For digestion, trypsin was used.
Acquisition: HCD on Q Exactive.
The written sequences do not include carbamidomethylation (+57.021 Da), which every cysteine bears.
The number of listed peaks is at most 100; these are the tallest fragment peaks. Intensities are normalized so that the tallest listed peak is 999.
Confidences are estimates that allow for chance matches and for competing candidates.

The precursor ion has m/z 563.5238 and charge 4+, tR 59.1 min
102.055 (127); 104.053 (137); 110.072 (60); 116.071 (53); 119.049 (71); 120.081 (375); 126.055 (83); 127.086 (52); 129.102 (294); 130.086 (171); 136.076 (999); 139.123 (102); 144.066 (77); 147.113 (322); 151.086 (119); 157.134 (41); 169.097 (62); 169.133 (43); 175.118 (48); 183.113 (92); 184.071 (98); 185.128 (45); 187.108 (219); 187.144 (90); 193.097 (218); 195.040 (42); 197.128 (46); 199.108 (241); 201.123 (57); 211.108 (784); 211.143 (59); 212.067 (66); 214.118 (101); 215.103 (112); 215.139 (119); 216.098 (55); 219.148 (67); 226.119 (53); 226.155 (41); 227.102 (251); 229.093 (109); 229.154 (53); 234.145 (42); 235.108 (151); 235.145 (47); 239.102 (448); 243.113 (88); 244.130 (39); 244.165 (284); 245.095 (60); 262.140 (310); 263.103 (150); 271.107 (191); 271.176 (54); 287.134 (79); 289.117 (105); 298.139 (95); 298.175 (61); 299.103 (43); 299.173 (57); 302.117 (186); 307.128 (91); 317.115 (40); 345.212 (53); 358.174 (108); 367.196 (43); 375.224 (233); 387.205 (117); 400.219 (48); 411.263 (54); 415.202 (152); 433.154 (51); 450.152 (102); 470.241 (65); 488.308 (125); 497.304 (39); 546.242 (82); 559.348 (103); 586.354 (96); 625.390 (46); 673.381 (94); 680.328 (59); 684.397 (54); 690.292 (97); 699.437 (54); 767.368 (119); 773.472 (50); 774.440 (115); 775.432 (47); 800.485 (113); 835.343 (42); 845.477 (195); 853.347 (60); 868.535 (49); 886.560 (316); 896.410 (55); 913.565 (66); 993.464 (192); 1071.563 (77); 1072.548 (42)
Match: GPM(ox)IMSGYVNNPEATNALIDK
Confidence in the match: very strong
Alternative assignments: none
Chemical formula: C96H155N25O33S2
Precursor error: +0.0 ppm
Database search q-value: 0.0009
Observed mass: 2250.066 Da
Stretches of unproven order: G1-M3, S6-G7, V9-N11, P12-E13
Peaks accounted for: immonium E (102.055) | immonium M (104.053) | a2 (127.086) | y1-H2O (129.102) | y1-NH3 (130.086) | immonium Y (136.076) | y1 (147.113) | y2-H2O (244.130) | y2 (262.140) | y5-H2O^2 (271.176) | int(ATN) (287.134) | int(PEA) (298.139) | int(NAL) (299.173) | b3 (302.117) | int(ATNA) (358.174) | y3 (375.224) | a4 (387.205) | int(TNAL) (400.219) | b4 (415.202) | y4 (488.308) | b5 (546.242) | y5 (559.348) | y6 (673.381) | b7 (690.292) | y7 (774.440) | b8-H2O (835.343) | y8 (845.477) | b8 (853.347) | y10 (1071.563)